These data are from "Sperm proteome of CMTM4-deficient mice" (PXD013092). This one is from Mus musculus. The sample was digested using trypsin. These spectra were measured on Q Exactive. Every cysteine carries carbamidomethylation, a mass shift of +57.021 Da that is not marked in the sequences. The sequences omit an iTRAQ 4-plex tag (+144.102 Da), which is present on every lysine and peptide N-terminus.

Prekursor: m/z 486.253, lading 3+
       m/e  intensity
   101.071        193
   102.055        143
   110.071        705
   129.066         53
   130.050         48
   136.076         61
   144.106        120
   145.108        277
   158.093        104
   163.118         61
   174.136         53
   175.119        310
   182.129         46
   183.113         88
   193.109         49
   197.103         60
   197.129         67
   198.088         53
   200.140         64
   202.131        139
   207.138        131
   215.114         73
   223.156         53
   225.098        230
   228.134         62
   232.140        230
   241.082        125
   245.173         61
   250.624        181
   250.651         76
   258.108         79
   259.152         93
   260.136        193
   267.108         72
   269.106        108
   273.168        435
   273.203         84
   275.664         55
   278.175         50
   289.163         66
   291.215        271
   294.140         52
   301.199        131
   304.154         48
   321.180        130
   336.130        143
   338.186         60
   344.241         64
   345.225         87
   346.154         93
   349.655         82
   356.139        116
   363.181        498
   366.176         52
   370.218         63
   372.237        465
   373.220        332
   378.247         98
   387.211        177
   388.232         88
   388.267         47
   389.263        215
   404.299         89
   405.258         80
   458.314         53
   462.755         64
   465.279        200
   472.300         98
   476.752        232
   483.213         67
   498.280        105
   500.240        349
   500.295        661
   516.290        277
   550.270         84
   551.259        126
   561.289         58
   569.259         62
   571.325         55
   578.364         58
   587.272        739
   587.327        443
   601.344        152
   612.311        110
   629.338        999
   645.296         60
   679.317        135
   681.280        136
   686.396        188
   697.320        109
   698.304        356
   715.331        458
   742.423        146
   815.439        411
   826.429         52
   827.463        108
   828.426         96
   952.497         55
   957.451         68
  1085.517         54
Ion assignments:
y_1: 175.119
y_2: 232.140
y_3: 363.181
y_4: 500.240
y_4²⁺: 250.624
y_5: 587.272
y_5²⁺: 294.140
y_6: 715.331
y_8: 957.451
y_9: 1085.517
b_1: 273.168
b_2: 372.237
b_3: 500.295
b_4: 629.338
b_5: 742.423
y_1-NH3: 158.093
y_2-NH3: 215.114
y_3-NH3: 346.154
y_4-NH3: 483.213
y_5-H2O: 569.259
y_6-H2O: 697.320
y_6-NH3: 698.304
y_6-NH3²⁺: 349.655
b_4-NH3: 612.311
a_1: 245.173
a_2: 344.241
a_3: 472.300
a_4: 601.344
internal-SH-CO: 197.103
internal-VQ-CO: 200.140
internal-SH: 225.098
internal-VQ: 228.134
internal-QE: 258.108
internal-HM: 269.106
internal-SHM: 356.139
imm. Q: 101.071
imm. E: 102.055
imm. H: 110.071
cleaved tag: 145.108
Candidate: QVQEIQSHMGR
Assignment confidence: 99%
Molecular formula: C57[13C]3H101N20[15N]O19S
Calculated monoisotopic mass: 1455.7374 Da
Intensity explained: 57%
Bond coverage: 10 of 10
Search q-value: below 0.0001
Taxon: Mus musculus
Neutral mass: 1455.737 Da
Order taken from the database: none